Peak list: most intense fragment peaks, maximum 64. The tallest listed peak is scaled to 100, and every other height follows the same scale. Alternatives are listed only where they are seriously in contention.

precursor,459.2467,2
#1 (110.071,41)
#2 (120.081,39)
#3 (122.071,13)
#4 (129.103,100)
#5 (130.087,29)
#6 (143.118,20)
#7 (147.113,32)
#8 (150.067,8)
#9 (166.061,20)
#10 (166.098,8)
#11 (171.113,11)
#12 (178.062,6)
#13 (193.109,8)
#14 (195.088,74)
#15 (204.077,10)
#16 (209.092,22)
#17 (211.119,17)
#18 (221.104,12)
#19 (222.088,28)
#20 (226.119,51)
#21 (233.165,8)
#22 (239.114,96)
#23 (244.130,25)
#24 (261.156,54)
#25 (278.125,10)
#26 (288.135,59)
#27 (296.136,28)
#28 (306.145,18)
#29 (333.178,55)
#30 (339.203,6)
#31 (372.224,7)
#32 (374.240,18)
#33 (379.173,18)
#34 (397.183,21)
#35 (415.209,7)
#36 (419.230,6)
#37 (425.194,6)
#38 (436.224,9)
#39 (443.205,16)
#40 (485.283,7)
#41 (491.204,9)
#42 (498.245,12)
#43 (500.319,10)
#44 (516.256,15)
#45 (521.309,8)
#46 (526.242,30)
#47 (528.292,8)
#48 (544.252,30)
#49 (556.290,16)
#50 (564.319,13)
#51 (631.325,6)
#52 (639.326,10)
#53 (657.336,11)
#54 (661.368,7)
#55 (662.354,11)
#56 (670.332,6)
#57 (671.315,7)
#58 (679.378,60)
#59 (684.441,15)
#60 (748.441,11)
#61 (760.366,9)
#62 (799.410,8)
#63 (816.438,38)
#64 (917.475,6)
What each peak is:
ion	m/z
y1 +K	147.113
y2 +N	261.156
y3 +L	374.240
y4 +F	521.309
y6 +GT	679.378
y7 +H	816.438
b2 +TH	239.114
b3 +G	296.136
b4 +T	397.183
b5 +F	544.252
b6 +L	657.336
y1-H2O	129.103
y1-NH3	130.087
y2-NH3	244.130
y6-H2O	661.368
y6-NH3	662.354
y7-NH3	799.410
b2-H2O	221.104
b3-H2O	278.125
b4-H2O	379.173
b5-H2O	526.242
b6-H2O	639.326
a2	211.119
a5	516.256
internal-HG	195.088
internal-GTF-H2O	288.135
internal-GTF	306.145
internal-GTFL	419.230
internal-HGTF	443.205
immonium H	110.071
immonium F	120.081
Rank 1: THGTFLNK
Match confidence: 99%
Modified residues: none
Formula: C41H64N12O12
Calculated mass: 916.4767 Da
Matched intensity: 68%
Bond coverage: 7 of 7
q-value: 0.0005
Organism: Homo sapiens

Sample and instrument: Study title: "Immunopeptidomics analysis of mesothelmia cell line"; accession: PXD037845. Sampled organism(s): Homo sapiens. Undigested sample; no protease applied. Analysis was carried out on Orbitrap Fusion.